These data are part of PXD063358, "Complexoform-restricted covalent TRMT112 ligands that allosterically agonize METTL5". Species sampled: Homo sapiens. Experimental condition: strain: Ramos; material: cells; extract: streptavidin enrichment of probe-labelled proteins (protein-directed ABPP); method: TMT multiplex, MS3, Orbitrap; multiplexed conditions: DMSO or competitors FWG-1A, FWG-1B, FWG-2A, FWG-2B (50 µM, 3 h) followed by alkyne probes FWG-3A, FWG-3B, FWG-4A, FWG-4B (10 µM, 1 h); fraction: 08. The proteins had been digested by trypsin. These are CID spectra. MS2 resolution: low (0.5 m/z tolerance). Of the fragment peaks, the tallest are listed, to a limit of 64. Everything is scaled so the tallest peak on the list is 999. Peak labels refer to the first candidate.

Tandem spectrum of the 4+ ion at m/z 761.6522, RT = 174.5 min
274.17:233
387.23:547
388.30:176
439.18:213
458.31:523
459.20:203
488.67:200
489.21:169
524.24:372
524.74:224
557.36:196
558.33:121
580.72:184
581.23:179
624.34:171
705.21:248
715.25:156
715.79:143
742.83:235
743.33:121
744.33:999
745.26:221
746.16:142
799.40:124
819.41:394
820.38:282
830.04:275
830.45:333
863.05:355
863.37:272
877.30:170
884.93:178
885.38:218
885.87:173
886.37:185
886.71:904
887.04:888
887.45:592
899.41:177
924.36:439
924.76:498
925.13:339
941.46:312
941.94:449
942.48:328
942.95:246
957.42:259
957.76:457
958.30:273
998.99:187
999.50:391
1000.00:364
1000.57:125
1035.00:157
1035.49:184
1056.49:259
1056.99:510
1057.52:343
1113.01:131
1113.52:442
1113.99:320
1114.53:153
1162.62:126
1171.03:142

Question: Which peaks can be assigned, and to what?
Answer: 387.23: y3; 458.31: y4; 1056.99: b18(2+); 941.94: b16(2+); 1113.52: b19(2+); 819.41: y7; 524.24: y9(2+) or b8(2+); 942.48: y17(2+); 742.83: y13(2+); 274.17: y2; 885.38: b15(2+); 459.20: y4+i; 557.36: y5; 998.99: y18(2+) or b17(2+); 899.41: y16(2+); 388.30: y3+i; 877.30: b6; 1035.00: y19(2+); 1171.03: b20(2+); 1162.62: y10; 799.40: y14(2+)

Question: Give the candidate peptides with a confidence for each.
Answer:
1. (+304.21)-DDEAAAVALSSLIHALDDLDM(+15.99)VAIVR: secure